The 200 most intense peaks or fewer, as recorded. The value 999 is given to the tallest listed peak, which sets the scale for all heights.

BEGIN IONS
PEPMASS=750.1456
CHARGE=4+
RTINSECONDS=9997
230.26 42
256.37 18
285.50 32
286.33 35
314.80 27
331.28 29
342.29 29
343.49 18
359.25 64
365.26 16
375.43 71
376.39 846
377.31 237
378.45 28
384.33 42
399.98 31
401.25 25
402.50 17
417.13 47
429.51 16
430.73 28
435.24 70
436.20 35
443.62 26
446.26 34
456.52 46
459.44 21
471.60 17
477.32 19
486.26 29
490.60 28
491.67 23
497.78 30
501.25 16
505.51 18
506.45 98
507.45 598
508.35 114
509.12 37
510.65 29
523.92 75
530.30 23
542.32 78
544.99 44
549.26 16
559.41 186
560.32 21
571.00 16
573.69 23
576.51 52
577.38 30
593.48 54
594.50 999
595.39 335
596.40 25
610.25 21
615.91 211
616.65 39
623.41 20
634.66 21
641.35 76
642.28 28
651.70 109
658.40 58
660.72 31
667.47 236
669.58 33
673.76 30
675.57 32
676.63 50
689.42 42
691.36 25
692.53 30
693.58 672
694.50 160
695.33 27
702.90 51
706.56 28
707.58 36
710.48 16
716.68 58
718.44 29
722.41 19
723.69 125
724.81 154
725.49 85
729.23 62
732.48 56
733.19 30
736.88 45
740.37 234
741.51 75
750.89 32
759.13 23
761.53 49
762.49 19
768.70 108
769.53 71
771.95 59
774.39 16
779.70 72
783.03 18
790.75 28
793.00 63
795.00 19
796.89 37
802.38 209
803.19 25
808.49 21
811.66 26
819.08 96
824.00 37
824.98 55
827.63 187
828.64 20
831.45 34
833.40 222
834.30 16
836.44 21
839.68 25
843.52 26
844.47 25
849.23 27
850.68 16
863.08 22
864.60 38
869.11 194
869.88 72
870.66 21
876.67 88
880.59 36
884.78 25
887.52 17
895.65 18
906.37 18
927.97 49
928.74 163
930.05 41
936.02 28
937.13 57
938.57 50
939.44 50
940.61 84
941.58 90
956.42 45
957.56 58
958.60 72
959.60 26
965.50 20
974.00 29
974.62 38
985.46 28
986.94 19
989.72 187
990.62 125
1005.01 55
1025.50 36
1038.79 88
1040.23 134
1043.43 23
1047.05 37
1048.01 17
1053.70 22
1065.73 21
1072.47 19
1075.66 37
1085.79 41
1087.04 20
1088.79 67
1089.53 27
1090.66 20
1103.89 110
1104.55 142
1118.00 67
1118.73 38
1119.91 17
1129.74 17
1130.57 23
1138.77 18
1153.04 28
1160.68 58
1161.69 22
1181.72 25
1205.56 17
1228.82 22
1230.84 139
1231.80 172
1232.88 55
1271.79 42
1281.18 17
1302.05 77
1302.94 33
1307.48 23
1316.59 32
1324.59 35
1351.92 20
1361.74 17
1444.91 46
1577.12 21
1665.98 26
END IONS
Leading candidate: [TMT6plex]-LISGEFIGALAM[Oxidation]SEPNAGSDVVSMK[TMT6plex]
Confidence: 0.99
Modifications: a TMT 6/10/11-plex tag on the N-terminus, oxidation on M12 and a TMT 6/10/11-plex tag on K25; Chemical formula: C125[13C]8H219N29[15N]2O42S2; Bond coverage: 13 of 24; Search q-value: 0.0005; Species: Mus musculus; Precursor neutral mass: 2996.553 Da
Ions assigned:
- y(1), 376.39
- y(1) M+1, 377.31
- b(2), 456.52
- y(2), 507.45
- y(2) M+1, 508.35
- b(9)++, 559.41
- y(3), 594.50
- y(3) M+1, 595.39
- b(11)++, 651.70
- y(11)++, 667.47
- y(4), 693.58
- y(4) M+1, 694.50
- b(13)++, 768.70
- b(14)++, 833.40
- b(6), 876.67
- b(7), 989.72
- b(7) M+1, 990.62
- b(20)++, 1103.89
- b(10), 1230.84

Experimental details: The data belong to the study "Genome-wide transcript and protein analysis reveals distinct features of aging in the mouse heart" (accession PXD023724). In terms of species, the sample is from Mus musculus. Experimental condition: strain: Diversity Outbred; material: heart; mixed in run: 10 mice of ages 6, 12 and 18 months, both sexes. The proteins had been digested by trypsin. These are CID spectra acquired on Orbitrap Fusion. Low-resolution MS/MS; allow 0.5 m/z on fragment masses.